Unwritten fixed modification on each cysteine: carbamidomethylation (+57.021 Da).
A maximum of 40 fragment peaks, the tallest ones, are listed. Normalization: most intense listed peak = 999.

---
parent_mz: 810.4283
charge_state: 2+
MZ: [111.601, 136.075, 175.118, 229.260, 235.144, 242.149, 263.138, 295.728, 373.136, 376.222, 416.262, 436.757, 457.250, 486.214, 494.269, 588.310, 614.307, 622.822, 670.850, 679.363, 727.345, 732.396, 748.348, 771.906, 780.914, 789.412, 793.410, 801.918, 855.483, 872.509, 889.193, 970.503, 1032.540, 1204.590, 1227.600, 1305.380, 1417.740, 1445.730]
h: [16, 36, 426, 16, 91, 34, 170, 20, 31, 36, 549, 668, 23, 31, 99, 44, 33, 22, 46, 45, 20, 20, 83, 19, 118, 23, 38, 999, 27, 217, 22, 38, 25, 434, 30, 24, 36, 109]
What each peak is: {"y1": 175.12, "y3": 416.26, "y5": 588.31, "y7": 872.51, "y7²⁺": 436.76, "y8²⁺": 494.27, "y10²⁺": 622.82, "y11²⁺": 679.36, "b2": 263.14, "b3": 376.22, "b6": 748.35, "b8": 1032.54, "b10": 1204.59, "b12": 1445.73, "y7-NH3": 855.48, "y8-NH3": 970.50, "y10-NH3": 1227.60, "y10-NH3²⁺": 614.31, "y11-NH3²⁺": 670.85, "a2": 235.14, "a12": 1417.74, "parent-NH3²⁺": 801.92, "IQ internal": 242.15, "QED internal": 373.14, "DKRG internal": 457.25, "imm Y": 136.08}
Rank 1: YVIQEDKRGDQIR (confidence 99%)
Modifications: none
Formula: C69H114N22O23
Theoretical neutral mass: 1618.8427 Da
Precursor error: -0.4 ppm
Explained intensity: 92%
Cleavages seen: 7 of 12
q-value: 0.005

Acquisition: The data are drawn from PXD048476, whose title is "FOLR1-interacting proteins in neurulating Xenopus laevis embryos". Organism(s): Xenopus laevis. Protein digestion was performed with trypsin. MS/MS acquired on Q Exactive.